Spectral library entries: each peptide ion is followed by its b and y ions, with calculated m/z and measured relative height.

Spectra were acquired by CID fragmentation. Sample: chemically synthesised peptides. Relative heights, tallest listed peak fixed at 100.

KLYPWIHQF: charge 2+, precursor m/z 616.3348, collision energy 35
[242.186] 7 b2
[294.145] 12 y2
[365.687] 2 y5++
[401.237] 1 b6++
[405.250] 30 b3
[414.214] 7 y6++
[431.204] 35 y3
[469.766] 15 b7++
[495.745] 12 y7++
[502.302] 5 b4
[533.795] 100 b8++
[544.288] 12 y4
[552.287] 6 y8++
[688.382] 7 b5
[730.367] 23 y5
[801.466] 28 b6
[827.420] 93 y6
[938.525] 47 b7
[990.483] 28 y7
[1066.583] 2 b8
[1103.567] 20 y8

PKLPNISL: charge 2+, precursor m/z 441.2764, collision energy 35
[132.102] 9 y1
[219.134] 66 y2
[226.155] 34 b2
[275.671] 2 b5++
[332.218] 26 y3
[339.239] 37 b3
[375.729] 97 b7++
[392.750] 2 y7++
[436.292] 2 b4
[543.314] 42 y5
[550.335] 14 b5
[656.398] 55 y6
[663.419] 100 b6
[750.451] 31 b7
[784.493] 9 y7

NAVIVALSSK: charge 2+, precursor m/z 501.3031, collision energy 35
[147.113] 1 y1
[186.087] 11 b2
[234.145] 3 y2
[285.156] 56 b3
[321.177] 12 y3
[398.240] 21 b4
[408.763] 1 y8++
[434.261] 8 y4
[568.345] 5 b6
[604.366] 32 y6
[681.429] 9 b7
[717.451] 100 y7
[768.461] 4 b8
[816.519] 43 y8
[855.493] 6 b9

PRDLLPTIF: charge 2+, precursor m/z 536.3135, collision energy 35
[166.086] 11 y1
[279.170] 16 y2
[346.708] 2 b6++
[369.188] 1 b3
[380.218] 1 y3
[397.232] 19 b7++
[453.774] 100 b8++
[477.271] 58 y4
[482.272] 4 b4
[487.787] 1 y8++
[590.355] 2 y5
[595.356] 71 b5
[692.409] 2 b6
[793.457] 37 b7
[818.466] 1 y7
[906.541] 24 b8

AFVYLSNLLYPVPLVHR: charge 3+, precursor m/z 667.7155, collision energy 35
[219.113] 9 b2
[311.195] 4 y5++
[318.181] 11 b3
[409.256] 8 y7++
[481.245] 5 b4
[490.787] 23 y8++
[547.329] 9 y9++
[594.329] 12 b5
[603.872] 4 y10++
[621.383] 10 y5
[660.893] 5 y11++
[681.361] 2 b6
[704.409] 40 y12++
[760.951] 35 y13++
[817.504] 9 y7
[842.483] 100 y14++
[892.017] 91 y15++
[908.488] 3 b8
[980.568] 2 y8
[1021.572] 9 b9
[1184.635] 3 b10

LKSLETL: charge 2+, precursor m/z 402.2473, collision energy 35
[132.102] 35 y1
[233.150] 68 y2
[242.186] 67 b2
[286.176] 1 b5++
[329.218] 5 b3
[336.700] 26 b6++
[345.705] 9 y6++
[362.192] 34 y3
[442.302] 38 b4
[475.276] 4 y4
[562.308] 73 y5
[571.345] 70 b5
[672.393] 100 b6
[690.403] 25 y6

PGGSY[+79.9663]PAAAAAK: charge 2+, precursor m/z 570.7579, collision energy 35
[212.103] 17 b3
[218.150] 19 y2
[289.187] 28 y3
[299.135] 7 b4
[300.179] 1 y7++
[360.224] 26 y4
[421.694] 5 y8++
[431.261] 16 y5
[465.210] 8 y9++
[493.721] 36 y10++
[502.298] 3 y6
[522.232] 60 y11++
[542.165] 32 b5
[599.351] 100 y7
[639.217] 2 b6
[710.255] 8 b7
[781.292] 25 b8
[842.381] 30 y8
[852.329] 29 b9
[923.366] 28 b10
[929.413] 37 y9
[986.434] 36 y10
[994.403] 32 b11
[1043.456] 42 y11

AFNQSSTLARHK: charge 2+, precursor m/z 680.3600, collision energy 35
[219.113] 6 b2
[284.172] 16 y2
[333.156] 12 b3
[440.273] 45 y3
[450.257] 4 y8++
[461.214] 12 b4
[511.310] 63 y4
[514.286] 20 y9++
[538.778] 6 b10++
[548.246] 12 b5
[571.307] 100 y10++
[607.307] 41 b11++
[624.394] 31 y5
[635.278] 6 b6
[644.841] 29 y11++
[725.442] 39 y6
[736.326] 4 b7
[812.474] 67 y7
[849.410] 6 b8
[899.506] 94 y8
[920.447] 8 b9
[1027.564] 20 y9
[1076.548] 78 b10
[1141.607] 12 y10
[1213.607] 41 b11